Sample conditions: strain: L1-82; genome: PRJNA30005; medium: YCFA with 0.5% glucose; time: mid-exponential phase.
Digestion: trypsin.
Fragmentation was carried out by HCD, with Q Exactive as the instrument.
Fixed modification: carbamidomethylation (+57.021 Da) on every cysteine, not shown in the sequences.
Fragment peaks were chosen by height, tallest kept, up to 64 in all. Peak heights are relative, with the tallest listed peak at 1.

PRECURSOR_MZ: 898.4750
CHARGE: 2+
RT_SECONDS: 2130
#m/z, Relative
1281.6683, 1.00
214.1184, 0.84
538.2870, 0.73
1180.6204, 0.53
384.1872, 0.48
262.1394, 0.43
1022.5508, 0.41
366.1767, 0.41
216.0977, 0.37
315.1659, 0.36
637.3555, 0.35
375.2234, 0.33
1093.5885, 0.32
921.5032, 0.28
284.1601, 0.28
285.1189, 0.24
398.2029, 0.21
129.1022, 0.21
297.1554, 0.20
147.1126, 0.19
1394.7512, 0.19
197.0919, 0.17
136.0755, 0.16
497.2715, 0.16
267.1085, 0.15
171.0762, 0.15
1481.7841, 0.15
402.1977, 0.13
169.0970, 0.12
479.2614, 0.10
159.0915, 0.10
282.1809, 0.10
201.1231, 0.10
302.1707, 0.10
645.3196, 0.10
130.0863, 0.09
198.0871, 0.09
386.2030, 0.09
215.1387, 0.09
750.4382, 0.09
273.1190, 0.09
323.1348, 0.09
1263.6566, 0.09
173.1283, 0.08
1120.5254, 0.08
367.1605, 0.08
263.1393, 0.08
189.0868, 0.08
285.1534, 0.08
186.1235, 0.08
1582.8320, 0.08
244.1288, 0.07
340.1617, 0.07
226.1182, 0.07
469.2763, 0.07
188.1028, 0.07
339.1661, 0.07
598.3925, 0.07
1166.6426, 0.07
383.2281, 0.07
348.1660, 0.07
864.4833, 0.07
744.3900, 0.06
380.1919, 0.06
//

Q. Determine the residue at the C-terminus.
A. K = lysine.

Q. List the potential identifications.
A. VNTSITSATGNIVYLDK
ID confidence: 0.99

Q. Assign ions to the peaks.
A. 1281.6683: y12, 214.1184: b2, 538.2870: y4, 1180.6204: y11, 384.1872: b4-18, 262.1394: y2, 1022.5508: y9, 216.0977: internal NT, 315.1659: b3, 637.3555: y5, 375.2234: y3, 1093.5885: y10, 921.5032: y8, 284.1601: internal TSI-18, 129.1022: y1-18, 297.1554: b3-18, 147.1126: y1, 1394.7512: y13, 197.0919: b2-17, 136.0755: imm(Y), 497.2715: b5-18, 171.0762: internal TS-18, 1481.7841: y14, 402.1977: b4, 201.1231: internal SI, 302.1707: internal TSI, 130.0863: y1-17, 198.0871: internal NT-18, 386.2030: internal TGNI, 215.1387: internal IT, 750.4382: y6, 273.1190: internal TGN, 1263.6566: y12-18, 173.1283: internal SI-28, 263.1393: internal VY, 189.0868: internal TS, 285.1534: internal GNI, 186.1235: a2, 1582.8320: y15, 244.1288: y2-18, 188.1028: internal NT-28, 864.4833: y7

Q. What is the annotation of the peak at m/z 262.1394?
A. m/z 262.1394 is assigned as y2, that is, the last 2 residues (DK), charge 1+.

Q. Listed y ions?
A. y1, y2, y3, y4, y5, y6, y7, y8, y9, y10, y11, y12, y13, y14 and y15.